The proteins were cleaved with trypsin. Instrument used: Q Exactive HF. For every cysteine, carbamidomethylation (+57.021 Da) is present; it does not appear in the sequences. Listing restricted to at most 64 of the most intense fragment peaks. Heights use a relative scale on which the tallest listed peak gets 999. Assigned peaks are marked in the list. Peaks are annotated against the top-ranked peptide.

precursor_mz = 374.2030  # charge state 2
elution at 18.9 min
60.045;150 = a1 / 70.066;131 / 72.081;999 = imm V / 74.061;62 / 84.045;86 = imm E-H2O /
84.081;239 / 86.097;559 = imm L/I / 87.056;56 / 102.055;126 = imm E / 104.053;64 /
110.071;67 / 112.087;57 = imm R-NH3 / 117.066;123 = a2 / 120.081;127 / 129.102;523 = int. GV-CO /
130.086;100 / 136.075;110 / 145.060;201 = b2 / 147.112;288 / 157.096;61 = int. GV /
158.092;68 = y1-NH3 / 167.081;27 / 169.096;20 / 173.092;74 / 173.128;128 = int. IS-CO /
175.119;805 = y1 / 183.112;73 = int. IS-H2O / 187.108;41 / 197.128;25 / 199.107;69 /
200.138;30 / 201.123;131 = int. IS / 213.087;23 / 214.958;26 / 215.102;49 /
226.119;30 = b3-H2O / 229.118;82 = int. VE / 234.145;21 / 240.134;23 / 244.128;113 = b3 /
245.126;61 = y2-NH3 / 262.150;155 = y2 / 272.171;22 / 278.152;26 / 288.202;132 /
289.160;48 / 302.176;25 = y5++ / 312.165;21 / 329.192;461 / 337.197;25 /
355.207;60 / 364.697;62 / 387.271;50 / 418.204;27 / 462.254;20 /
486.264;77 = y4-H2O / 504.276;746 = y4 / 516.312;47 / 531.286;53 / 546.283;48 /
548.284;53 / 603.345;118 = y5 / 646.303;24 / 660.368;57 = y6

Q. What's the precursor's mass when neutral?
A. Neutral mass: 746.391 Da; formula: (m/z − 1.00728) × 2.

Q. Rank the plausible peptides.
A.
  SGVEISR, 99%

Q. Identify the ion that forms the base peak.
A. For m/z 72.081, the assignment is imm V: the immonium ion of valine.

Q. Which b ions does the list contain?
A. b2 and b3.

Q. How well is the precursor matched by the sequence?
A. The m/z should be 374.2034 in theory, so the error is -1.1 ppm.